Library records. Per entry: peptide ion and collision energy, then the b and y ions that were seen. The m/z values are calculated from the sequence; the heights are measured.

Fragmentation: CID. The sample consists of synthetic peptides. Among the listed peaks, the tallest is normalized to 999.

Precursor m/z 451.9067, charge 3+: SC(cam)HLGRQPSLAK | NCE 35
147.113 (51) = y1
166.121 (7) = y3^2
193.068 (4) = b3^2
218.150 (23) = y2
248.070 (130) = b2
258.163 (65) = y5^2
278.121 (12) = b5^2
322.192 (102) = y6^2
331.234 (39) = y3
356.171 (64) = b6^2
385.129 (93) = b3
400.243 (60) = y7^2
418.266 (55) = y4
420.201 (256) = b7^2
428.754 (416) = y8^2
468.727 (74) = b8^2
485.296 (345) = y9^2
498.213 (214) = b4
512.243 (137) = b9^2
515.319 (162) = y5
553.825 (999) = y10^2
555.234 (178) = b5
568.785 (213) = b10^2
604.304 (438) = b11^2
633.840 (56) = y11^2
643.377 (67) = y6
711.336 (33) = b6
839.394 (20) = b7
856.500 (14) = y8
969.584 (7) = y9

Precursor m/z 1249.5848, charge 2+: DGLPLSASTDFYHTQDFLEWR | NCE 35
361.198 (65) = y2
490.241 (44) = y3
496.277 (3) = b5
583.309 (5) = b6
603.325 (29) = y4
654.346 (59) = b7
697.828 (5) = y10^2
741.378 (19) = b8
750.393 (408) = y5
753.349 (2) = b14^2
771.362 (7) = y11^2
817.378 (7) = b15^2
842.425 (9) = b9
865.420 (87) = y6
874.892 (14) = b16^2
879.400 (22) = y13^2
922.916 (86) = y14^2
948.426 (2) = b17^2
957.452 (40) = b10
958.434 (77) = y15^2
993.479 (161) = y7
1001.950 (193) = y16^2
1004.968 (7) = b18^2
1058.492 (12) = y17^2
1069.489 (11) = b19^2
1094.526 (310) = y8
1104.521 (26) = b11
1107.019 (999) = y18^2
1162.529 (5) = b20^2
1231.585 (605) = y9
1267.584 (36) = b12
1394.649 (235) = y10
1404.643 (158) = b13
1505.691 (94) = b14
1541.717 (322) = y11
1633.749 (82) = b15
1656.744 (157) = y12
1748.776 (234) = b16
1757.792 (141) = y13
1844.824 (221) = y14
1895.845 (39) = b17
1915.861 (92) = y15

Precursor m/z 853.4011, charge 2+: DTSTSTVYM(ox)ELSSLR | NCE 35
288.203 (31) = y2
304.114 (5) = b3
375.235 (184) = y3
405.162 (16) = b4
426.218 (33) = y7^2
462.267 (359) = y4
492.194 (14) = b5
507.750 (5) = y8^2
557.284 (44) = y9^2
575.351 (128) = y5
593.241 (24) = b6
607.808 (4) = y10^2
651.324 (10) = y11^2
692.310 (120) = b7
704.394 (124) = y6
745.364 (99) = y13^2
795.888 (8) = y14^2
851.429 (1) = y7
855.373 (1) = b8
1002.408 (24) = b9
1014.492 (999) = y8
1113.561 (206) = y9
1131.451 (36) = b10
1214.609 (157) = y10
1244.535 (171) = b11
1301.641 (124) = y11
1331.567 (95) = b12
1402.688 (20) = y12
1418.599 (22) = b13
1489.720 (6) = y13
1531.683 (49) = b14

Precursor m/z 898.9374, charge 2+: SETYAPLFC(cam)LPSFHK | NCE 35
284.172 (9) = y2
318.130 (24) = b3
431.240 (10) = y3
481.193 (14) = b4
518.258 (25) = y8^2
518.272 (25) = y4
552.230 (95) = b5
574.800 (7) = y9^2
615.325 (379) = y5
623.326 (167) = y10^2
649.283 (13) = b6
658.845 (125) = y11^2
728.409 (115) = y6
740.376 (84) = y12^2
762.367 (32) = b7
790.900 (111) = y13^2
825.885 (25) = b14^2
855.421 (10) = y14^2
888.440 (105) = y7
909.435 (16) = b8
1035.508 (137) = y8
1069.466 (54) = b9
1148.592 (28) = y9
1182.550 (156) = b10
1245.645 (999) = y10
1279.603 (10) = b11
1316.682 (132) = y11
1366.635 (5) = b12
1479.745 (18) = y12
1513.703 (19) = b13
1580.793 (6) = y13
1650.762 (33) = b14

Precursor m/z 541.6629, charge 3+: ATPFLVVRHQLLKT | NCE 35
173.092 (66) = b2
181.126 (1) = y3^2
248.160 (6) = y2
301.697 (2) = y5^2
361.245 (5) = y3
370.227 (4) = y6^2
417.213 (4) = b4
442.771 (6) = b8^2
448.277 (15) = y7^2
474.329 (8) = y4
497.811 (37) = y8^2
511.301 (20) = b9^2
530.297 (21) = b5
547.346 (16) = y9^2
575.330 (13) = b10^2
602.387 (9) = y5
603.888 (68) = y10^2
629.366 (6) = b6
677.422 (54) = y11^2
688.414 (9) = b12^2
725.948 (999) = y12^2
739.446 (13) = y6
752.462 (83) = b13^2
776.472 (11) = y13^2
884.535 (1) = b8
895.547 (1) = y7
994.616 (1) = y8
1021.594 (1) = b9
1262.737 (1) = b11

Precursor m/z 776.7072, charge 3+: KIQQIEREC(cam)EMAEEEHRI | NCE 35
242.186 (54) = b2
288.203 (41) = y2
306.197 (31) = b5^2
342.177 (90) = y5^2
370.245 (210) = b3
425.262 (219) = y3
442.217 (65) = y7^2
498.303 (483) = b4
507.737 (88) = y8^2
513.291 (57) = b8^2
554.305 (166) = y4
572.259 (129) = y9^2
593.306 (119) = b9^2
611.388 (222) = b5
652.274 (133) = y10^2
657.827 (167) = b10^2
683.347 (338) = y5
716.795 (185) = y11^2
723.347 (287) = b11^2
740.430 (574) = b6
812.390 (207) = y6
823.387 (135) = b13^2
859.367 (128) = y13^2
883.427 (171) = y7
887.909 (18) = b14^2
896.531 (62) = b7
915.909 (232) = y14^2
952.430 (353) = b15^2
979.938 (298) = y15^2
1014.467 (101) = y8
1025.574 (156) = b8
1043.968 (365) = y16^2
1099.010 (389) = b17^2
1100.510 (999) = y17^2
1143.510 (37) = y9
1185.604 (11) = b9
1303.541 (18) = y10
1314.647 (22) = b10
1432.583 (12) = y11
1445.688 (4) = b11

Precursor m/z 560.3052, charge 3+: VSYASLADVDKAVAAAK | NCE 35
187.108 (53) = b2
218.150 (14) = y2
230.150 (1) = y5^2
329.716 (8) = y7^2
350.171 (20) = b3
360.224 (7) = y4
387.229 (4) = y8^2
421.208 (57) = b4
436.764 (12) = y9^2
459.293 (5) = y5
494.277 (16) = y10^2
508.240 (5) = b5
529.796 (70) = y11^2
530.330 (70) = y6
575.293 (2) = b11^2
586.338 (65) = y12^2
610.812 (2) = b12^2
621.324 (12) = b6
629.854 (218) = y13^2
658.425 (4) = y7
660.346 (1) = b13^2
665.372 (313) = y14^2
692.361 (4) = b7
731.383 (26) = b15^2
746.904 (999) = y15^2
766.901 (28) = b16^2
773.452 (2) = y8
790.420 (318) = y16^2
807.388 (3) = b8
872.520 (1) = y9
906.457 (1) = b9
987.547 (1) = y10
1021.484 (4) = b10
1058.584 (1) = y11
1149.579 (1) = b11
1220.616 (1) = b12
1258.700 (1) = y13